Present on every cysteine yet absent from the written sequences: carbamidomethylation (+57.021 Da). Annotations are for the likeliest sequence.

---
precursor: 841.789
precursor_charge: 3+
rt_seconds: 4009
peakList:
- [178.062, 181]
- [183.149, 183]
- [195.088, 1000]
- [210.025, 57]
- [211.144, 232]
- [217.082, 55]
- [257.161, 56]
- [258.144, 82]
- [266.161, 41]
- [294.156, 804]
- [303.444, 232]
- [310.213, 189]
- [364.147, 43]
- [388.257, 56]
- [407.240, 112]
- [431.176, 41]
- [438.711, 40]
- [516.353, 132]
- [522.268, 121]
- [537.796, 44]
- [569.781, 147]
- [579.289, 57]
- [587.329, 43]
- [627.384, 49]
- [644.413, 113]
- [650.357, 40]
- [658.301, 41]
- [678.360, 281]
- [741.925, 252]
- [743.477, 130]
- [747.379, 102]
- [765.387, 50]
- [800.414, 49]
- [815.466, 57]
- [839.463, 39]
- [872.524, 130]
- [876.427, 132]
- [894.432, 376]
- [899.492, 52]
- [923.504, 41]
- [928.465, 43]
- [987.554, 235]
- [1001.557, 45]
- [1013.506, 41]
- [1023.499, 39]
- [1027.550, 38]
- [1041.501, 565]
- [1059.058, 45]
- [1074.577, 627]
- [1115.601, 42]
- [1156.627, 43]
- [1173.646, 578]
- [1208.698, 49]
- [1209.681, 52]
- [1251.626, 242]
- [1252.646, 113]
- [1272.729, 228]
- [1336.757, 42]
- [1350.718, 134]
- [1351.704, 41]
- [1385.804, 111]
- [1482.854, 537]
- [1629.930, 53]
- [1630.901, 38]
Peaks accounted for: PL-CO internal (183.15) | b2 (195.09) | PL internal (211.14) | SE internal (217.08) | y2-H2O (257.16) | y2-NH3 (258.14) | a3 (266.16) | b3 (294.16) | PLV internal (310.21) | y3 (388.26) | b4 (407.24) | VSDE internal (431.18) | b9-H2O²⁺ (438.71) | y4 (516.35) | b5 (522.27) | y9²⁺ (537.80) | b11²⁺ (569.78) | b6 (579.29) | y10²⁺ (587.33) | y5-NH3 (627.38) | y5 (644.41) | b7 (678.36) | y13²⁺ (741.93) | y6 (743.48) | b8-H2O (747.38) | b8 (765.39) | y14²⁺ (815.47) | y7 (872.52) | b9-H2O (876.43) | b9 (894.43) | y16²⁺ (923.50) | y8 (987.55) | y18²⁺ (1001.56) | a10 (1013.51) | b10-H2O (1023.50) | b10 (1041.50) | y19²⁺ (1059.06) | y9 (1074.58) | y20²⁺ (1115.60) | y10-NH3 (1156.63) | y10 (1173.65) | b12 (1251.63) | y11 (1272.73) | b13 (1350.72) | y12 (1385.80) | y13 (1482.85) | y14 (1629.93)
ID: GHVIDGVSEFPLVVSDEVQKLQK
Conf.: confident
Modified residues: none
Monoisotopic mass: 2522.3381 Da
Bond coverage: 19 of 22
Source protein: Large ribosomal subunit protein uL4 C-terminal domain-containing protein (Dvir\GJ10395, B4M6G6)
Location: 144-166
Organism: Drosophila virilis
Observed mass: 2522.345 Da
Residues the ladder does not order: G1-H2, L21-K23

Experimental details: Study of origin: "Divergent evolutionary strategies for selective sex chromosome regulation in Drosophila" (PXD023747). Taxon: Drosophila virilis. Sample conditions: treatment: FLAG pull-down of MSL2vir-FLAG; extract: anti-FLAG affinity purification, on-bead tryptic digest. Digestion enzyme: trypsin. Acquired on Q Exactive HF with HCD.